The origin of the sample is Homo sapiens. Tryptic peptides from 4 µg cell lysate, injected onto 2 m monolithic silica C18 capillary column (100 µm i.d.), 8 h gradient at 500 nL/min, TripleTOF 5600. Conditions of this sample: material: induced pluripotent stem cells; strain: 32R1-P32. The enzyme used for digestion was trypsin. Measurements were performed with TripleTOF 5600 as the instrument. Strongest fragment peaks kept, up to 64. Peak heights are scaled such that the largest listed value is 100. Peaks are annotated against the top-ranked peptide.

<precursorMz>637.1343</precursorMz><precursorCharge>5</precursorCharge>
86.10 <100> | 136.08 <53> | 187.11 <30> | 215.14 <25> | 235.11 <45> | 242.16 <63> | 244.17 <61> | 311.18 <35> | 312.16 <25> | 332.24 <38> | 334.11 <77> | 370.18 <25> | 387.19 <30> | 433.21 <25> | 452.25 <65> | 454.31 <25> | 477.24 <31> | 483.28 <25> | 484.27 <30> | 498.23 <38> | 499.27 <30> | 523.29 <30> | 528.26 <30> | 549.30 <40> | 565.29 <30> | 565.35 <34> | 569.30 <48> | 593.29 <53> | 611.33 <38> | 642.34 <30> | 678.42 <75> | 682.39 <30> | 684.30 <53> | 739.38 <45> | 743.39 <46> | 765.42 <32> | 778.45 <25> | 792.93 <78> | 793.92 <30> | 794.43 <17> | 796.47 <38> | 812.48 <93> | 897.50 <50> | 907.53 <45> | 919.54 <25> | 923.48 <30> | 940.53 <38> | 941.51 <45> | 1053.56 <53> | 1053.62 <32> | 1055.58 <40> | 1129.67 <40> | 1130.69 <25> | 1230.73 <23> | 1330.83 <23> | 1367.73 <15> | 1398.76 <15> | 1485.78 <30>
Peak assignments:
L/I immonium	86.10
y7	812.48
y14++	792.93
int(SMD)	334.11
b6-H2O	593.29
y16-NH3++	897.50
y13++	743.39
b7	739.38
y19++	1055.58
y3	332.24
y8	940.53
int(PGSQQ)	498.23
y9	1053.62
y8-NH3	923.48
y13	1485.78
int(QPGS)	370.18
y12	1398.76
Best candidate: IQPGSQQADFLDALIVSMDVIQHETIGKK
Confidence: high
Theoretical neutral mass: 3180.6489 Da | Precursor error: -4.3 ppm | Intensity explained: 36% | Backbone bonds with an ion: 9 of 28 | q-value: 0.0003 | Source protein: X-ray repair cross-complementing protein 5 (XRCC5, P13010) | Protein positions: 98-126